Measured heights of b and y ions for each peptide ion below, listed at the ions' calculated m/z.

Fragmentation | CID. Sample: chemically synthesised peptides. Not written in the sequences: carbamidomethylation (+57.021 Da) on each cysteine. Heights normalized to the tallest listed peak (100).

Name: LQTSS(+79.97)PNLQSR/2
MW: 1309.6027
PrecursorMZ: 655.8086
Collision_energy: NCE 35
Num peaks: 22
242.150 39 b2
262.151 25 y2
309.172 5 y5²⁺
343.198 26 b3
357.698 5 y6²⁺
390.210 35 y3
430.230 6 b4
441.197 3 y7²⁺
484.714 4 y8²⁺
503.294 12 y4
535.237 21 y9²⁺
597.228 8 b5
599.267 42 y10²⁺
617.337 9 y5
714.389 73 y6
808.324 4 b7
881.388 16 y7
921.408 5 b8
968.420 30 y8
1049.466 6 b9
1069.467 100 y9
1136.498 4 b10

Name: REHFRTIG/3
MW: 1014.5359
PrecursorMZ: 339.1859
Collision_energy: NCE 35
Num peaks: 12
189.123 14 y2
212.109 86 b3²⁺
286.151 73 b2
290.171 50 y3
297.174 18 y5²⁺
363.693 23 b5²⁺
365.703 41 y6²⁺
414.217 86 b6²⁺
423.210 68 b3
446.272 55 y4
470.759 68 b7²⁺
593.341 100 y5

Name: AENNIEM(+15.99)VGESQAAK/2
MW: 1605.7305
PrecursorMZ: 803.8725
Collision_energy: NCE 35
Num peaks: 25
289.187 5 y3
315.130 2 b3
417.246 5 y4
429.173 7 b4
504.278 24 y5
542.257 29 b5
633.320 12 y6
671.299 8 b6
690.342 99 y7
703.833 26 y13²⁺
768.354 2 y14²⁺
789.410 29 y8
818.335 4 b7
917.403 24 b8
936.445 33 y9
974.425 5 b9
1065.488 100 y10
1103.467 12 b10
1178.572 13 y11
1190.499 4 b11
1292.615 6 y12
1318.558 4 b12
1389.595 6 b13
1406.658 1 y13
1460.632 9 b14

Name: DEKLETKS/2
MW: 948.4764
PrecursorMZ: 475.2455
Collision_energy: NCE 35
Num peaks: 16
234.145 10 y2
243.632 3 b4²⁺
245.077 20 b2
335.193 51 y3
353.211 43 y6²⁺
358.677 3 b6²⁺
373.172 15 b3
417.732 97 y7²⁺
422.724 100 b7²⁺
464.235 49 y4
486.256 21 b4
577.319 61 y5
615.298 75 b5
705.414 36 y6
716.346 49 b6
844.441 25 b7

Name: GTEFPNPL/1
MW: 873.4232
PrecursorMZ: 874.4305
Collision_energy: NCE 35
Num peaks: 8
343.198 2 y3
435.187 11 b4
440.250 100 y4
532.240 6 b5
587.319 27 y5
646.283 66 b6
716.361 5 y6
743.336 4 b7

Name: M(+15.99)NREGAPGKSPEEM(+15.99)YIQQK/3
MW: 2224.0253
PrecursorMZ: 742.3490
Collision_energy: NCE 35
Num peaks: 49
258.661 2 y4²⁺
262.086 2 b2
274.118 1 b4²⁺
275.171 7 y2
302.629 2 b5²⁺
338.148 2 b6²⁺
340.192 1 y5²⁺
403.230 15 y3
413.710 4 y6²⁺
415.185 4 b8²⁺
418.187 2 b3
478.231 2 y7²⁺
479.232 13 b9²⁺
516.314 16 y4
522.748 26 b10²⁺
542.753 6 y8²⁺
547.229 2 b4
571.275 6 b11²⁺
591.279 100 y9²⁺
604.251 9 b5
634.795 39 y10²⁺
635.796 27 b12²⁺
675.288 12 b6
679.377 17 y5
698.842 13 y11²⁺
700.317 29 b13²⁺
727.353 13 y12²⁺
772.341 2 b7
773.835 5 b14²⁺
775.880 5 y13²⁺
811.398 2 y14²⁺
826.413 17 y6
829.362 3 b8
839.909 4 y15²⁺
855.367 5 b15²⁺
904.430 4 y16²⁺
911.909 32 b16²⁺
955.455 24 y7
957.457 30 b9
975.938 13 b17²⁺
982.481 8 y17²⁺
1039.502 3 y18²⁺
1039.967 23 b18²⁺
1044.489 34 b10
1084.498 9 y8
1141.542 2 b11
1181.551 54 y9
1268.583 24 y10
1270.584 5 b12

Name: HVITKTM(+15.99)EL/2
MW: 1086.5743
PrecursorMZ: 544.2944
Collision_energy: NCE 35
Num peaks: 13
237.135 49 b2
350.219 7 b3
408.180 1 y3
414.226 3 b7²⁺
451.266 3 b4
478.747 12 b8²⁺
509.228 4 y4
579.361 3 b5
637.323 5 y5
738.370 18 y6
827.444 1 b7
851.454 100 y7
950.523 14 y8

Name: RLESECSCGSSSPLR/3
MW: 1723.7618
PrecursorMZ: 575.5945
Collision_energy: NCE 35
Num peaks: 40
175.119 3 y1
193.132 2 y3²⁺
200.121 4 b3²⁺
236.648 7 y4²⁺
243.637 4 b4²⁺
270.192 3 b2
280.164 2 y5²⁺
288.203 2 y2
308.158 4 b5²⁺
323.680 3 y6²⁺
352.190 2 y7²⁺
385.256 47 y3
388.174 9 b6²⁺
399.235 15 b3
431.690 21 b7²⁺
432.206 37 y8²⁺
472.288 63 y4
475.722 11 y9²⁺
486.267 8 b4
511.705 80 b8²⁺
540.216 57 b9²⁺
555.737 28 y10²⁺
559.320 91 y5
583.732 25 b10²⁺
615.310 27 b5
620.258 3 y11²⁺
627.248 52 b11²⁺
646.352 26 y6
663.774 12 y12²⁺
670.764 42 b12²⁺
703.373 100 y7
719.290 4 b13²⁺
728.296 6 y13²⁺
775.340 26 b6
784.838 1 y14²⁺
862.372 27 b7
863.404 20 y8
950.436 8 y9
1022.403 12 b8
1079.424 4 b9

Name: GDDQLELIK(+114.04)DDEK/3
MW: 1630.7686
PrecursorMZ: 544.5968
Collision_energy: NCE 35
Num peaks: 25
173.056 7 b2
276.155 16 y2
288.083 5 b3
374.677 61 y5²⁺
391.182 5 y3
416.141 4 b4
431.219 43 y6²⁺
487.761 72 y7²⁺
506.209 28 y4
529.225 7 b5
552.283 6 y8²⁺
563.791 4 b9²⁺
608.825 50 y9²⁺
621.304 2 b10²⁺
658.268 13 b6
672.854 22 y10²⁺
678.818 14 b11²⁺
730.367 100 y11²⁺
743.339 2 b12²⁺
748.347 16 y5
771.352 13 b7
787.881 2 y12²⁺
861.431 4 y6
884.436 14 b8
974.515 2 y7

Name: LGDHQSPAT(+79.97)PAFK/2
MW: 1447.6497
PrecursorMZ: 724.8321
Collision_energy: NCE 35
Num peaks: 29
286.140 1 b3
294.181 13 y2
357.665 2 y6²⁺
365.218 3 y3
368.175 1 b7²⁺
403.693 2 b8²⁺
406.191 2 y7²⁺
423.199 12 b4
449.707 2 y8²⁺
462.271 100 y4
494.200 2 b9²⁺
513.736 2 y9²⁺
542.727 6 b10²⁺
551.257 27 b5
578.245 6 b11²⁺
582.266 29 y10²⁺
638.289 36 b6
639.779 15 y11²⁺
643.285 8 y5
651.779 7 b12²⁺
668.290 10 y12²⁺
714.322 4 y6
735.342 1 b7
806.379 10 b8
811.375 31 y7
898.407 18 y8
987.393 6 b9
1155.483 7 b11
1302.551 7 b12